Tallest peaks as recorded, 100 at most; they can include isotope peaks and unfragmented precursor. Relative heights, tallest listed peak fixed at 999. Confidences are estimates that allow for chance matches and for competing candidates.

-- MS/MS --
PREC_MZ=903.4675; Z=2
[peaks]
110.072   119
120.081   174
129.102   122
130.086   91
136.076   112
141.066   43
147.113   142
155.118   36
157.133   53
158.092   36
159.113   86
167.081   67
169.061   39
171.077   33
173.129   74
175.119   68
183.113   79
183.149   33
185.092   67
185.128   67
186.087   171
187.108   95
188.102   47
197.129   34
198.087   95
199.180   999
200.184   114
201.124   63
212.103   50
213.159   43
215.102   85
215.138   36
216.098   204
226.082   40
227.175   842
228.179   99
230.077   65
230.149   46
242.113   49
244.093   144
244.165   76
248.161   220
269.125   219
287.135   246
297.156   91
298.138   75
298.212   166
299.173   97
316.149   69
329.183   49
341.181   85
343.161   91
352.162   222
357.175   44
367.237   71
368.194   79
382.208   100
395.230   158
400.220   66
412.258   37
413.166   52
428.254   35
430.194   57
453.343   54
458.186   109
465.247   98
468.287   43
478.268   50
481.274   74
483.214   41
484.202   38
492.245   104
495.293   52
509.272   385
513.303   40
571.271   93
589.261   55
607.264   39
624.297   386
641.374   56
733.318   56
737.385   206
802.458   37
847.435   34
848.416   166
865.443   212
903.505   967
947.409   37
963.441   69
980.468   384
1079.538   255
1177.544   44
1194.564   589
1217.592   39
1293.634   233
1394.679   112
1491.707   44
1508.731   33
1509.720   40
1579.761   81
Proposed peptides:
1. LLANTVDVDQIDNFTK	0.99
PTMs: none; Formula: C79H128N20O28; Precursor mass error: -0.1 ppm; Observed mass: 1804.920 Da
Assigned peaks: 120.081 (imm. F) | 129.102 (y1-H2O) | 130.086 (y1-NH3) | 147.113 (y1) | 157.133 (int(LA-CO)) | 158.092 (int(AN-CO)) | 173.129 (int(TV-CO)) | 183.113 (int(TV-H2O)) | 185.128 (int(LA)) | 186.087 (int(AN)) | 187.108 (int(VD-CO)) | 188.102 (int(NT-CO)) | 198.087 (int(NT-H2O)) | 199.180 (a2) | 200.184 (a2 M+1) | 201.124 (int(TV)) | 215.102 (int(VD)) | 216.098 (int(NT)) | 227.175 (b2) | 228.179 (b2 M+1) | 230.077 (int(DN)) | 230.149 (y2-H2O) | 244.093 (int(DQ)) | 248.161 (y2) | 269.125 (int(ANT-H2O)) | 287.135 (int(ANT)) | 298.138 (int(TVD-H2O)) | 298.212 (b3) | 299.173 (int(LAN)) | 316.149 (int(TVD)) | 343.161 (int(VDQ)) | 357.175 (int(DQI)) | 395.230 (y3) | 400.220 (int(LANT)) | 412.258 (b4) | 430.194 (int(NTVD)) | 458.186 (int(DVDQ)) | 492.245 (y4-NH3) | 495.293 (b5-H2O) | 509.272 (y4) | 513.303 (b5) | 624.297 (y5) | 737.385 (y6) | 847.435 (y7-H2O) | 848.416 (y7-NH3) | 865.443 (y7) | 963.441 (y8-NH3) | 980.468 (y8) | 1079.538 (y9) | 1177.544 (y10-NH3) | 1194.564 (y10) | 1293.634 (y11) | 1394.679 (y12) | 1491.707 (y13-NH3) | 1508.731 (y13) | 1579.761 (y14)

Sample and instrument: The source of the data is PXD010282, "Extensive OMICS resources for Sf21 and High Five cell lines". The study covers Spodoptera frugiperda and Trichoplusia ni. Experimental condition: strain: Sf21; material: cells; extract: tryptic peptides, high pH reversed-phase prefractionated; method: MaxQuant Andromeda peak list, HCD FTMS. The digestion used trypsin. Peaks come from MaxQuant's processed lists, in which most multiply charged fragments are given as 1+.